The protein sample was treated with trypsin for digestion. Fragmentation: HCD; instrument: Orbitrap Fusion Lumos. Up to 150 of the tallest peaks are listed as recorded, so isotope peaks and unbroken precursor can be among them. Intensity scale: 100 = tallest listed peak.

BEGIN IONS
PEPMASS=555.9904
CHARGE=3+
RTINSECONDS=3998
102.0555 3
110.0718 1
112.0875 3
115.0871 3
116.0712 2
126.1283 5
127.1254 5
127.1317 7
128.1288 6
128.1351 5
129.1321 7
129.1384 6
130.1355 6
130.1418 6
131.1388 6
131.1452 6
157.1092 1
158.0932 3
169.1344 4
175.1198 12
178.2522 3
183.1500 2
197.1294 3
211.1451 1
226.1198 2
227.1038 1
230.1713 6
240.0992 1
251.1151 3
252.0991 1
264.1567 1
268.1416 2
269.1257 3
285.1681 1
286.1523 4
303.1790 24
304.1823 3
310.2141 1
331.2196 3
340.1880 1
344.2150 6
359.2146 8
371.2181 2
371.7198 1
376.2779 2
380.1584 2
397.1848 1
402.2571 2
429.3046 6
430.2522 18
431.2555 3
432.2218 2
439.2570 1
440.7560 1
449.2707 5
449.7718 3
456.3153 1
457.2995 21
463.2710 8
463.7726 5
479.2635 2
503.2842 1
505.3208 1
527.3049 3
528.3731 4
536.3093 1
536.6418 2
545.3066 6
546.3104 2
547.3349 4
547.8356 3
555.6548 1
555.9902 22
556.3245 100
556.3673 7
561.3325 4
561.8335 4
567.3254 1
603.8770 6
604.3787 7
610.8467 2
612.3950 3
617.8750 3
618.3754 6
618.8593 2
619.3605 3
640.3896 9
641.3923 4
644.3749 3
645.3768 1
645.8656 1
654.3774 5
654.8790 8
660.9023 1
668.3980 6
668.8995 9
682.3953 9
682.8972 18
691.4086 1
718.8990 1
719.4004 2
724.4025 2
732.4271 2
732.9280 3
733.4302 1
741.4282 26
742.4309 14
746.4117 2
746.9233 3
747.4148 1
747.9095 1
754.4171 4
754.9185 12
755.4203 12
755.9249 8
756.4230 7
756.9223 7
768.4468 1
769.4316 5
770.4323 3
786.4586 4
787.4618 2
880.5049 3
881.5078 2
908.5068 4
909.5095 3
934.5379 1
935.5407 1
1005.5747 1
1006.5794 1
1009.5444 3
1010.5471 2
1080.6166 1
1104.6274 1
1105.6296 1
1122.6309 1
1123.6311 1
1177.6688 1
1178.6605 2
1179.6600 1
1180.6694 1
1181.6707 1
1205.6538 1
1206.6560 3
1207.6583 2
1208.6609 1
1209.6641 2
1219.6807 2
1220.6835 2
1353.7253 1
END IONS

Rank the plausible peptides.
(+229.16)-EAPLERPVIEQR [99%]

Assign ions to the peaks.
* 175.1198 = y1
* 303.1790 = y2
* 432.2218 = y3
* 545.3066 = y4
* 644.3749 = y5
* 741.4282 = y6
* 371.2181 = y6^2+
* 449.2707 = y7^2+
* 618.8593 = y10^2+
* 654.3774 = y11^2+
* 359.2146 = b1
* 430.2522 = b2
* 527.3049 = b3
* 640.3896 = b4
* 769.4316 = b5
* 463.2710 = b6^2+
* 561.3325 = b8^2+
* 617.8750 = b9^2+
* 682.3953 = b10^2+
* 157.1092 = y1-H2O
* 158.0932 = y1-NH3
* 285.1681 = y2-H2O
* 286.1523 = y2-NH3
* 724.4025 = y6-NH3
* 880.5049 = y7-NH3
* 440.7560 = y7-NH3^2+
* 1009.5444 = y8-NH3
* 1122.6309 = y9-NH3
* 1219.6807 = y10-NH3
* 645.8656 = y11-NH3^2+
* 908.5068 = b6-NH3
* 503.2842 = b7-NH3^2+
* 1104.6274 = b8-NH3
* 331.2196 = a1
* 402.2571 = a2
* 612.3950 = a4
* 555.9902 = parent^3+
* 169.1344 = internal PV-CO
* 183.1500 = internal PL-CO
* 197.1294 = internal PV
* 211.1451 = internal PL
* 310.2141 = internal PVI
* 340.1880 = internal PLE
* 439.2570 = internal PVIE
* 102.0555 = immonium E
* 112.0875 = immonium R-NH3
* 230.1713 = intact tag
* 126.1283 = tag reporter
* 127.1254 = tag reporter
* 127.1317 = tag reporter
* 128.1288 = tag reporter
* 128.1351 = tag reporter
* 129.1321 = tag reporter
* 129.1384 = tag reporter
* 130.1355 = tag reporter
* 130.1418 = tag reporter
* 131.1388 = tag reporter
* 131.1452 = tag reporter
* 304.1823 = y2 13C
* 371.7198 = y6^2+ 13C
* 431.2555 = b2 13C
* 449.7718 = y7^2+ 13C
* 463.7726 = b6^2+ 13C
* 546.3104 = y4 13C
* 561.8335 = b8^2+ 13C
* 619.3605 = y10^2+ 13C
* 641.3923 = b4 13C
* 645.3768 = y5 13C
* 654.8790 = y11^2+ 13C
* 742.4309 = y6 13C
* 770.4323 = b5 13C
* 881.5078 = y7-NH3 13C
* 909.5095 = b6-NH3 13C
* 1010.5471 = y8-NH3 13C
* 1105.6296 = b8-NH3 13C
* 1123.6311 = y9-NH3 13C
* 1220.6835 = y10-NH3 13C

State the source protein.
Electron-transferring-flavoprotein dehydrogenase (Dhaf_2774, B8FX79), residues 63 to 74.

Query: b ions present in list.
b1, b2, b3, b4, b5, b6, b8, b9 and b10.

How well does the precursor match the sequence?
The calculated value is m/z 555.9877, and the resulting error is +4.9 ppm.

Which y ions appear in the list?
y1, y2, y3, y4, y5, y6, y7, y10 and y11.